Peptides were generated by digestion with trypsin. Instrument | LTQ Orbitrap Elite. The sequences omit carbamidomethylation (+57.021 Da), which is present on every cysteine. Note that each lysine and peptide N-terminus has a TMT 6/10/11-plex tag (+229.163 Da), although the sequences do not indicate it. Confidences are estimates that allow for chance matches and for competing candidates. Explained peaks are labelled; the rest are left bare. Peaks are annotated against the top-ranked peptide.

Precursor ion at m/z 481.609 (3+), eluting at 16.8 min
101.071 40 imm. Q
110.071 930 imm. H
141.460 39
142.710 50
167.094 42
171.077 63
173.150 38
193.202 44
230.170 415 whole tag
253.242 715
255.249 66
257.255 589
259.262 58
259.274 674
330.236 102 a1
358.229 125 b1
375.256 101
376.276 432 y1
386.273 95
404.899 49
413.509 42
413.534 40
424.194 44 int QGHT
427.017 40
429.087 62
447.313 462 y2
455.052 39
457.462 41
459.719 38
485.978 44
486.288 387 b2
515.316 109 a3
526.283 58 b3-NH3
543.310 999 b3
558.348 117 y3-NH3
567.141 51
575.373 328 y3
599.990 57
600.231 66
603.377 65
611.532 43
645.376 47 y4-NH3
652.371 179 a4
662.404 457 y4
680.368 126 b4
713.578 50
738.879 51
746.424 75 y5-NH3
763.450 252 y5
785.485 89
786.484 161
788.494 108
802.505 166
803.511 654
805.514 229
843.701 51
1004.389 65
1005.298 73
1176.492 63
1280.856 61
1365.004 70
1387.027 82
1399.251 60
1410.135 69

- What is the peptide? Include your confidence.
  QQGHTSQAK, very high

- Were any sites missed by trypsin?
  There are none.

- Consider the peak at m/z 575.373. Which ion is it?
  m/z 575.373: y3, the last 3 residues (QAK), charge 1+.